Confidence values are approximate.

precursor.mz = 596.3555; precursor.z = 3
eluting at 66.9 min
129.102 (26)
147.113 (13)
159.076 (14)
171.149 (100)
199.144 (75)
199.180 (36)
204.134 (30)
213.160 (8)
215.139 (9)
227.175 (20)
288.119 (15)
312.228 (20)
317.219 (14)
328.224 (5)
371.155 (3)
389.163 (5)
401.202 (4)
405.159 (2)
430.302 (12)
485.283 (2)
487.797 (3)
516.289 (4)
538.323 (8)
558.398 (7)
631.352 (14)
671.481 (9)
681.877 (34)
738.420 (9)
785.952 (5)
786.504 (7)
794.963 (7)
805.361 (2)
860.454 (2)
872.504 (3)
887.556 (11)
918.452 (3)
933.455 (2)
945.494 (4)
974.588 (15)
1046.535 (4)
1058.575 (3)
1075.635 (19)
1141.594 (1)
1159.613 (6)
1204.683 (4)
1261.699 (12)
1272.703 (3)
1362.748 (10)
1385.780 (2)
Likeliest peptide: VVLLTGETSTDLKLLGK
Confidence: 99%
Molecular formula: C80H143N19O26
Cleavages seen: 15 of 16
Protein match: U5 small nuclear ribonucleoprotein 200 kDa helicase (Snrnp200, Q6P4T2)
Species: Mus musculus
Observed mass: 1786.045 Da
Order taken from the database: none
Assigned peaks: 147.113 y1+ +K; 204.134 y2+ +G; 317.219 y3+ +L; 430.302 y4+ +L; 558.398 y5+ +K; 671.481 y6+ +L; 786.504 y7+ +D; 887.556 y8+ +T; 974.588 y9+ +S; 487.797 y9++; 1075.635 y10+ +T; 538.323 y10++; 1204.683 y11+ +E; 1261.699 y12+ +G; 631.352 y12++; 1362.748 y13+ +T; 681.877 y13++; 738.420 y14++ +L; 794.963 y15++ +L; 199.144 b2+ +VV; 312.228 b3+ +L; 129.102 y1-H2O+; 785.952 y15-H2O++; 171.149 a2+; 159.076 internal TG; 199.180 internal LL-CO; 213.160 internal VL; 215.139 internal LT; 227.175 internal LL; 288.119 internal TGE; 328.224 internal LLT; 401.202 internal LTGE; 405.159 internal TSTD

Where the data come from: Derived from Mus musculus. Experimental condition: material: nuclear extract; extract: GFP-trap immunoprecipitate. The peptides come from proteins digested with trypsin. Mass spectrometer Q Exactive HF-X, fragmentation HCD.